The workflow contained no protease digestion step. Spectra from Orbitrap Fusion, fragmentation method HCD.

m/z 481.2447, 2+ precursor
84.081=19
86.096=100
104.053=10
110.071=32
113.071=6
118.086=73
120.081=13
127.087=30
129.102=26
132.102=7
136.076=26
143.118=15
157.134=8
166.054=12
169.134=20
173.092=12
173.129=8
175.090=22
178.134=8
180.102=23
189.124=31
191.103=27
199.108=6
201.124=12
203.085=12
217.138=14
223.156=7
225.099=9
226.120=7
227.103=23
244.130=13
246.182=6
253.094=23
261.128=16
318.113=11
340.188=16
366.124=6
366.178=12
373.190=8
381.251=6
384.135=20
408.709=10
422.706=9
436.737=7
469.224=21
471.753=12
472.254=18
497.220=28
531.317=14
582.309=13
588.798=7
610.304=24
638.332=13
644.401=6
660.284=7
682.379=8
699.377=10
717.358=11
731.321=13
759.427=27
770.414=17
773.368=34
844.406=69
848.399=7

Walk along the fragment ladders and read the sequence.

The precursor's neutral mass is 960.475 Da, given m/z 481.2447 and charge 2+.

y series, read from the C-terminus, starting from water plus a proton (19.018):
y1 118.086: +99.068 = V
y2 189.124: +71.038 = A
y? 717.358: +528.234 = unidentified residues
y? 848.399: +131.041 = M
End of the y ladder to MH+: 113.08 = L/I

b-ion series, N-terminus onward, starting at 1.007 (a proton):
b? 497.220: +496.213 = unidentified residues
b? 610.304: +113.084 = L/I
b? 773.368: +163.064 = Y
b? 844.406: +71.038 = A
The whole peptide (MH+ - H2O) lies 99.07 above the last b ion, matching V

Across the two ladders, b 497.220 to the complement of y 717.358: 252.09 = a mass that would fit D + H

These singly charged ions give only part of the sequence: LM<252.09>LYAV. L is written for L/I.

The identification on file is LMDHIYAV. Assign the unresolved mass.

252.09: DH, 252.086 by calculation
Its calculated mass is 960.474 Da, and the precursor gives 960.475.

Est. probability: 0.98
Assigned peaks: 86.096: imm(L/I), 104.053: imm(M), 110.071: imm(H), 118.086: y1, 136.076: imm(Y), 189.124: y2, 217.138: a2, 225.099: internal-DH-CO, 253.094: internal-DH, 366.178: internal-DHI, 384.135: internal-MDH, 422.706: b7 2+, 469.224: a4, 497.220: b4, 582.309: a5, 610.304: b5, 717.358: y6, 773.368: b6, 844.406: b7, 848.399: y7